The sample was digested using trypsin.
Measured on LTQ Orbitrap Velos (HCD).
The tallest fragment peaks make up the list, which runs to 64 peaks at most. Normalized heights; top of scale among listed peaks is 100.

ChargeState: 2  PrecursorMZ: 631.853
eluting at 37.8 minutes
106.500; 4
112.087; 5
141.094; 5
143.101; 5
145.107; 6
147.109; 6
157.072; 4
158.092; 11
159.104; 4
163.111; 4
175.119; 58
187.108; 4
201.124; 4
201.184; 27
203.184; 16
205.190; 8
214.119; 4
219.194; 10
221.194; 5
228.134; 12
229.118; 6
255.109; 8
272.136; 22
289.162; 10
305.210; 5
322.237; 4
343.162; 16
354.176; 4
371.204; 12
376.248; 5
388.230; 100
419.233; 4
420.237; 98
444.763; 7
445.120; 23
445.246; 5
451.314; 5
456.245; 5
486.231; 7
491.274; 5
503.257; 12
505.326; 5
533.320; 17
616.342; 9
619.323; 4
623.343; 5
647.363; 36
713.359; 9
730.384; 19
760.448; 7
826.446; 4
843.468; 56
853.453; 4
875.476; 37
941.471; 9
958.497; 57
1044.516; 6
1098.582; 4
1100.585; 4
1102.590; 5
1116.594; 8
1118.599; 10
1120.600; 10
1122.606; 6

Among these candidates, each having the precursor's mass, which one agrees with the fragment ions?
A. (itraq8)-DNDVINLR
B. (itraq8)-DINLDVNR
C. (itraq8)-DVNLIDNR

Answer: B
Count the b and y ions that match: 3 for A, 12 for B and 4 for C.

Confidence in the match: 0.99
Peak assignments: 175.12 [y1] | 289.16 [y2] | 388.23 [y3] | 503.26 [y4] | 616.34 [y5] | 730.38 [y6] | 843.47 [y7] | 420.24 [b1] | 533.32 [b2] | 647.36 [b3] | 760.45 [b4] | 875.48 [b5] | 158.09 [y1-NH3] | 272.14 [y2-NH3] | 371.20 [y3-NH3] | 486.23 [y4-NH3] | 713.36 [y6-NH3] | 826.45 [y7-NH3] | 505.33 [a2] | 623.34 [p-NH3 2+] | 201.12 [internal LD-CO] | 214.12 [internal VN] | 228.13 [internal IN] | 229.12 [internal LD] | 343.16 [internal NLD] | 456.25 [internal INLD] | 112.09 [imm. R-NH3] | 305.21 [intact tag]